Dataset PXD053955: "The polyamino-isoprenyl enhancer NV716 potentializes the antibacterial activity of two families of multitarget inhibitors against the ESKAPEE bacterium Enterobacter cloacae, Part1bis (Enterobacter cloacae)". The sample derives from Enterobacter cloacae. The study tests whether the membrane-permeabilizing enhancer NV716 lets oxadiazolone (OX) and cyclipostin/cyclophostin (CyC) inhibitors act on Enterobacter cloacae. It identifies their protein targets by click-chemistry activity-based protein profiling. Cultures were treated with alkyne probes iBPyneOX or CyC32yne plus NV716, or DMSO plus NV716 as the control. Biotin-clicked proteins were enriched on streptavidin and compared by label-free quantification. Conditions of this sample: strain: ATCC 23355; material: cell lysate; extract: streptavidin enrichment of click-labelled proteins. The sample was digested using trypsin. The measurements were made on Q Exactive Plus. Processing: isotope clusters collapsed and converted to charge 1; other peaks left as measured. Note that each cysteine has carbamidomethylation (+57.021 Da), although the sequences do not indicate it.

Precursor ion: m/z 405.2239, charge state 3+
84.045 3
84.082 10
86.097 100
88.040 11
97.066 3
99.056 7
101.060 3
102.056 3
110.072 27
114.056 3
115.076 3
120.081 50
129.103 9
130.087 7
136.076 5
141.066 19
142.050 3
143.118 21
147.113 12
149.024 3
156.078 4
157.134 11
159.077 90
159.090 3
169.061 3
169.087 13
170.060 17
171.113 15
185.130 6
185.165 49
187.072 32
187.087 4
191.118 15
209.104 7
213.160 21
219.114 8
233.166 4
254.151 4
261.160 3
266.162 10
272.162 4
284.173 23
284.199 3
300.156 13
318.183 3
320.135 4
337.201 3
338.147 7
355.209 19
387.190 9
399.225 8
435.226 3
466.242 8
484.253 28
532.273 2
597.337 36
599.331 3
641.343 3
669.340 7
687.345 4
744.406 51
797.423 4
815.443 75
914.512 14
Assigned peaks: y1 at 147.113, y2 at 284.173, y3 at 355.209, y4 at 484.253, y5 at 597.337, y6 at 744.406, y7 at 815.443, y8 at 914.512, b2 at 187.072, b3 at 300.156, b4 at 399.225, y1-H2O at 129.103, y1-NH3 at 130.087, y2-H2O at 266.162, y3-H2O at 337.201, y4-H2O at 466.242, b2-H2O at 169.061, a1 at 88.040, a2 at 159.077, a3 at 272.162, VA-CO internal at 143.118, AL-CO internal at 157.134, VA internal at 171.113, AL internal at 185.130, LV-CO internal at 185.165, AF-CO internal at 191.118, AH internal at 209.104, LV internal at 213.160, AF internal at 219.114, FL-CO internal at 233.166, FL internal at 261.160, ALV internal at 284.199, VAF internal at 318.183, EAH-H2O internal at 320.135, EAH internal at 338.147, immonium E-H2O at 84.045, immonium K-NH3 at 84.082, immonium L/I at 86.097, immonium E at 102.056, immonium H at 110.072, immonium F at 120.081
Match: DALVAFLEAHK
ID confidence: very high, 99%
Precursor mass error: -0.3 ppm
Intensity explained: 87%
Cleavages seen: 9 of 10
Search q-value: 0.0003
From protein: Histidine--tRNA ligase (hisS, A0A7H8UED9)
Protein positions: 179-189
Organism: Enterobacter cloacae
Observed mass: 1212.650 Da